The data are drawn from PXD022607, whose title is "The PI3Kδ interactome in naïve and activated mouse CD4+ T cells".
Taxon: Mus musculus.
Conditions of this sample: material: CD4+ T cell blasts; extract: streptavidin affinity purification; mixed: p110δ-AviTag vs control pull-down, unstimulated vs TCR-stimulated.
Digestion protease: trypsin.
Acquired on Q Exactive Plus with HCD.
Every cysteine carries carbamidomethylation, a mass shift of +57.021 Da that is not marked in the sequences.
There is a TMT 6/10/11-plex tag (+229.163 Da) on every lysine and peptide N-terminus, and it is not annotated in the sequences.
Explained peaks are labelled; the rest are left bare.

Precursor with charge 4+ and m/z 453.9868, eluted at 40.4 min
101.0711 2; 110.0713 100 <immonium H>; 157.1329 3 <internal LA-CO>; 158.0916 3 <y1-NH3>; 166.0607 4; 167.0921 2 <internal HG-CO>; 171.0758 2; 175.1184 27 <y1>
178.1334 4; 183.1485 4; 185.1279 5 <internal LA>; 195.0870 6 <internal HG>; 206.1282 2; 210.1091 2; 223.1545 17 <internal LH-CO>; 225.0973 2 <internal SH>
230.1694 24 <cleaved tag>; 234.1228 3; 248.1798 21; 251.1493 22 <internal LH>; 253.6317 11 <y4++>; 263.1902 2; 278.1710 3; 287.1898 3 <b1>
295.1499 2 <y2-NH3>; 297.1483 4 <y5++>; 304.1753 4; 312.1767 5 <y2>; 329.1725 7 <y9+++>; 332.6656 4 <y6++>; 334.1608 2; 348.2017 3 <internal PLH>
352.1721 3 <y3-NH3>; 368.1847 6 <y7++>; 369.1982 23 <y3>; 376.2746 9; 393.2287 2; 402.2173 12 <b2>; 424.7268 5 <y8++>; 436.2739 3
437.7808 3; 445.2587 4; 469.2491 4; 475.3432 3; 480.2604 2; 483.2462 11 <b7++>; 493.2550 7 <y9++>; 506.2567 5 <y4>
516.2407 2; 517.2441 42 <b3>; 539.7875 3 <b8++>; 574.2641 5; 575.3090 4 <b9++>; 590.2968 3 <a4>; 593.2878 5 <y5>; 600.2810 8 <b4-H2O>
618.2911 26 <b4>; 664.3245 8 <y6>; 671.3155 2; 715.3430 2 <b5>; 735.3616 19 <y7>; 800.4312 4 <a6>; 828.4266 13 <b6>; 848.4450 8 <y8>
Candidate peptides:
#1 GDDTPLHLAASHGHR (prob. 99%)
Elemental formula: C74[13C]4H122N25[15N]O24 | Precursor mass error: -2.7 ppm | Share of listed intensity explained: 83% | Cleavages seen: 14 of 14 | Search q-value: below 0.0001 | Organism: Mus musculus | Order taken from the database: none